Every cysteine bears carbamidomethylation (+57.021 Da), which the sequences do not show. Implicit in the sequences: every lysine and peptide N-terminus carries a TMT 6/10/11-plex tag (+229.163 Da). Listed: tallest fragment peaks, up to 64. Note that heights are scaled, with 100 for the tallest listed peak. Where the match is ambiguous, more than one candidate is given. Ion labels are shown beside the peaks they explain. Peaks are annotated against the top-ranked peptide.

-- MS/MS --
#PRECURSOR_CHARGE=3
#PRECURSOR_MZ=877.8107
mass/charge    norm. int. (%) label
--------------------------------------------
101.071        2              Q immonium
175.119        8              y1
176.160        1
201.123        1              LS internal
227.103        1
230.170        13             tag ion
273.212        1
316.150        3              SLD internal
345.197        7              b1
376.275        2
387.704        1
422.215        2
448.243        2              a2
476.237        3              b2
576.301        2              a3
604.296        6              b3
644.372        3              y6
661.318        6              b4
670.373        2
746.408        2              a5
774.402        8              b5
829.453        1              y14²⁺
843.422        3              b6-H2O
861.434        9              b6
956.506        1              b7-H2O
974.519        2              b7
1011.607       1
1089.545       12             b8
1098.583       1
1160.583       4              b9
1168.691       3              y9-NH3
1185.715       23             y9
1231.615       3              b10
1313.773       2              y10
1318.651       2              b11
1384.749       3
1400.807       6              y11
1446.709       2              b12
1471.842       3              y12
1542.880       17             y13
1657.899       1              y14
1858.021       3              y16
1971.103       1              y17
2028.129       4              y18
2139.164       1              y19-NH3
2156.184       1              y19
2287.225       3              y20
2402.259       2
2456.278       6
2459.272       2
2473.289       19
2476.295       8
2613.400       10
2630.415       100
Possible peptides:
- DMQGLSLDAASQPSKGGLLER (99%)
Calculated monoisotopic mass: 2630.4103 Da
Precursor mass error: -0.0 ppm
Explained intensity: 52%
Bonds covered: 14 of 20
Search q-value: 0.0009
Source protein: Multivesicular body subunit 12A (MVB12A, Q96EY5)
Observed mass: 2630.410 Da
Order taken from the database: P13-K15, G16-E20

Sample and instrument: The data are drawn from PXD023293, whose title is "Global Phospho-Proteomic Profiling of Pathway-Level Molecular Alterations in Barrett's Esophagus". The analysed material came from Homo sapiens. Experimental condition: material: esophageal biopsy; multiplexed: Barrett's esophagus, paired adjacent normal and non-Barrett's control biopsies. Peptides were produced with trypsin as the protease. Note that the instrument was Q Exactive HF-X. These are deconvoluted peaks, so an ion of higher charge, the precursor included, can appear at its 1+ m/z.